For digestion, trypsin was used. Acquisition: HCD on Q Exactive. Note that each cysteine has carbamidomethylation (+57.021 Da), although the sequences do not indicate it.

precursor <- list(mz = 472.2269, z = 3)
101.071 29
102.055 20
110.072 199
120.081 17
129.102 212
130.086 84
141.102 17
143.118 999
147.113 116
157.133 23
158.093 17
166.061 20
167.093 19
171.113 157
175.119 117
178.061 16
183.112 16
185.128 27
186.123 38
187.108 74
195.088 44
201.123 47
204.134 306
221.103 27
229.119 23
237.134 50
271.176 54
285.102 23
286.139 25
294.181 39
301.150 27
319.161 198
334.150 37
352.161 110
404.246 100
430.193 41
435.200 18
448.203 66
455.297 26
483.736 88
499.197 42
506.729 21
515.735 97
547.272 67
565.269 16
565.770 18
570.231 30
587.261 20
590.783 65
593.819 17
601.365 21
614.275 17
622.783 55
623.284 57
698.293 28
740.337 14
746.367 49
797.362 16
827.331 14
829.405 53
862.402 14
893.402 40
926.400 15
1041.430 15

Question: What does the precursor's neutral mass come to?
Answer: 1413.659 Da, calculated as (m/z − 1.00728) × 3.

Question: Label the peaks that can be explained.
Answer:
143.118 → a2
204.134 → y2
129.102 → y1-H2O
110.072 → imm. H
319.161 → y3
171.113 → b2
147.113 → y1
352.161 → DVH internal
515.735 → y9^2+
483.736 → y9-CH4SO^2+
130.086 → y1-NH3
187.108 → y2-NH3
547.272 → y5
448.203 → y4
590.783 → y11-CH4SO^2+
623.284 → y11^2+ isotope
622.783 → y11^2+
829.405 → y8-CH4SO
237.134 → VH internal
746.367 → y7
201.123 → LD-CO internal
499.197 → DVHM(ox) internal
430.193 → y4-H2O
893.402 → y8
186.123 → y2-H2O
101.071 → imm. Q
301.150 → y3-H2O
286.139 → b3
285.102 → HM(ox) internal
229.119 → LD internal
506.729 → y9-H2O^2+
102.055 → imm. E
565.770 → y10^2+ isotope
565.269 → y10^2+
740.337 → b7

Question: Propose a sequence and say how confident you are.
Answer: GLDVHM(ox)AQVEN(deam)GK
P(correct): 99%
Also possible: n/a

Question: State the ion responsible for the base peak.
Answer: m/z 143.118 represents a2, namely the first 2 residues (GL), charge 1+, minus CO.